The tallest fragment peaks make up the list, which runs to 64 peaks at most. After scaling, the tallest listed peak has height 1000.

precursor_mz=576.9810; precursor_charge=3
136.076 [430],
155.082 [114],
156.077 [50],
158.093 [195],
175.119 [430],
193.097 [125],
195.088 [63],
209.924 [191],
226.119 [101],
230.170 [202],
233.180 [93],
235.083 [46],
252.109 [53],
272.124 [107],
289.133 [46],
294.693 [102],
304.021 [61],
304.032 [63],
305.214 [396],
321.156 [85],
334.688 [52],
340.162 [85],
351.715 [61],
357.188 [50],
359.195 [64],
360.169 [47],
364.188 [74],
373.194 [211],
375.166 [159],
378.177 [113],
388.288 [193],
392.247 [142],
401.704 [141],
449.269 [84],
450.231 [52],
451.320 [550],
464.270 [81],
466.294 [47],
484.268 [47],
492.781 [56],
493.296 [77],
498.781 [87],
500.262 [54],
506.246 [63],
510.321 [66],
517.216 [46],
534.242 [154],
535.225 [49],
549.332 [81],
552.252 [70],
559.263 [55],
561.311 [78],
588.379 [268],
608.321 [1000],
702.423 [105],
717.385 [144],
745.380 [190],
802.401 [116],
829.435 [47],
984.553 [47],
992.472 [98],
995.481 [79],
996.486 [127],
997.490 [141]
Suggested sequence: (tmtpro)-STDHGPQNHK(tmtpro)
Certainty: secure
Also possible: none
Explained intensity: 47%; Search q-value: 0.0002; Source protein: 10-formyltetrahydrofolate dehydrogenase (Aldh1l2, A0A8I5ZRH3); Protein positions: 764-773; Observed mass: 1727.921 Da; Residues whose order the peaks leave open: none
Fragment assignments:
  608.321 b3
  451.320 y1
  305.214 whole tag
  588.379 y2
  373.194 b4^2
  745.380 b4
  717.385 a4
  392.247 b1
  401.704 b5^2
  802.401 b5
  702.423 y3
  294.693 y2^2
  340.162 PQN internal
  464.270 y5^2
  561.311 y7^2
  493.296 b2
  364.188 b4-H2O^2
  351.715 y3^2
  492.781 y6^2
  450.231 b6^2
  484.268 y6-NH3^2
  984.553 y6

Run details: In terms of species, the sample is from Rattus norvegicus. Experimental condition: strain: Wistar (RjHan:WI), male; material: liver; fraction: 1. enzyme=trypsin. Instrument used: Q Exactive HF. Fragmentation used: HCD.